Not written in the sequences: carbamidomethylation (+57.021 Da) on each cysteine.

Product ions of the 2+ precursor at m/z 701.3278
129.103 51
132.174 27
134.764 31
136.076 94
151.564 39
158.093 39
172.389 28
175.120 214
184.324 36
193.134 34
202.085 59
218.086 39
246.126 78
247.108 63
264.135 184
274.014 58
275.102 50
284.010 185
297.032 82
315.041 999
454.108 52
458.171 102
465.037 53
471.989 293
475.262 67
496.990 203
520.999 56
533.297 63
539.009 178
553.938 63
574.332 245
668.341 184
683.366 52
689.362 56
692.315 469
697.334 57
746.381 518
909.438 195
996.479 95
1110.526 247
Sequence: QYNSYGDVSGGVR
Posterior probability: 0.99
Modifications: none | Explained intensity: 45% | Bond coverage: 8 of 12 | Observed mass: 1400.641 Da
Peak identities: 136.076 (immonium Y) | 158.093 (y1-NH3) | 175.120 (y1) | 202.085 (internal NS) | 264.135 (a2) | 275.102 (b2-NH3) | 475.262 (y5) | 574.332 (y6) | 689.362 (y7) | 692.315 (precursor-H2O 2+) | 746.381 (y8) | 909.438 (y9) | 996.479 (y10) | 1110.526 (y11)

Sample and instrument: The sample originates from Homo sapiens. Fragmentation = HCD.